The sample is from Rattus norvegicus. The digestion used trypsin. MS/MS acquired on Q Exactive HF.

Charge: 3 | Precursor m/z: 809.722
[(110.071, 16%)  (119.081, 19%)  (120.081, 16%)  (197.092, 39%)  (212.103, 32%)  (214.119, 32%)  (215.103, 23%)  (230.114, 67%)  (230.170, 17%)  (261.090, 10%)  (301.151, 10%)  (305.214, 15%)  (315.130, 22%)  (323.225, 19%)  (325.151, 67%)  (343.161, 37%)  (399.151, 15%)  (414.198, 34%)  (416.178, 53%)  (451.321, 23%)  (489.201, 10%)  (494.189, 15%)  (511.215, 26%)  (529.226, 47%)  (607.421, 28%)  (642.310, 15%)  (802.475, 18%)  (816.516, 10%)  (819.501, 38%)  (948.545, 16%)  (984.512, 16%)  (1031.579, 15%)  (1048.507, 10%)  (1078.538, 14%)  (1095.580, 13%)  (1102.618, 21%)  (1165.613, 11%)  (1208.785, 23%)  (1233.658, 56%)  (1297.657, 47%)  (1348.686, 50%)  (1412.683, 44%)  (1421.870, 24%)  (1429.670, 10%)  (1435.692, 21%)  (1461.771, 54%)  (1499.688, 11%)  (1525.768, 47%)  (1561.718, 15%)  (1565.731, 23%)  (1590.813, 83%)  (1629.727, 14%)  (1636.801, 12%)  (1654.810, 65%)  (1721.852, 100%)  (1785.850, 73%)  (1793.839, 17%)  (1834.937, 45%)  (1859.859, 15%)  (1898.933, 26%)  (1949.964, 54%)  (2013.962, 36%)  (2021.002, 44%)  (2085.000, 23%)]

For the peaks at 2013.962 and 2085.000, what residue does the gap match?
The gap amounts to 71.038; the matching residue is alanine (A) at residue mass 71.037.

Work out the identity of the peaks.
m/z 451.321: y1 +K(tmtpro)
m/z 607.421: y2 +R
m/z 819.501: y4 +PD
m/z 948.545: y5 +E
m/z 1095.580: y6 +M(ox)
m/z 1297.657: y8 +MA
m/z 1412.683: y9 +D
m/z 1525.768: y10 +L
m/z 1654.810: y11 +E
m/z 1785.850: y12 +M
m/z 1898.933: y13 +L
m/z 2013.962: y14 +D
m/z 2085.000: y15 +A
m/z 215.103: b2 +(ac)-AT
m/z 343.161: b3 +Q
m/z 414.198: b4 +A
m/z 529.226: b5 +D
m/z 642.310: b6 +L
m/z 802.475: y4-NH3
m/z 1031.579: y6-CH4SO
m/z 1102.618: y7-CH4SO
m/z 1233.658: y8-CH4SO
m/z 1348.686: y9-CH4SO
m/z 1461.771: y10-CH4SO
m/z 1590.813: y11-CH4SO
m/z 1636.801: y11-H2O
m/z 1721.852: y12-CH4SO
m/z 1834.937: y13-CH4SO
m/z 1949.964: y14-CH4SO
m/z 2021.002: y15-CH4SO
m/z 197.092: b2-H2O
m/z 325.151: b3-H2O
m/z 511.215: b5-H2O
m/z 212.103: TQ-H2O internal
m/z 230.114: TQ internal
m/z 261.090: ME internal
m/z 301.151: TQA internal
m/z 315.130: QAD internal
m/z 416.178: TQAD internal
m/z 489.201: DLME internal
m/z 305.214: tag ion

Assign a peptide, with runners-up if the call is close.
(ac)-ATQADLMELDMAM(ox)EPDRK(tmtpro)
Chance of being right: 99%
Could also be: -

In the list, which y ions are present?
y1, y2, y4, y5, y6, y8, y9, y10, y11, y12, y13, y14 and y15.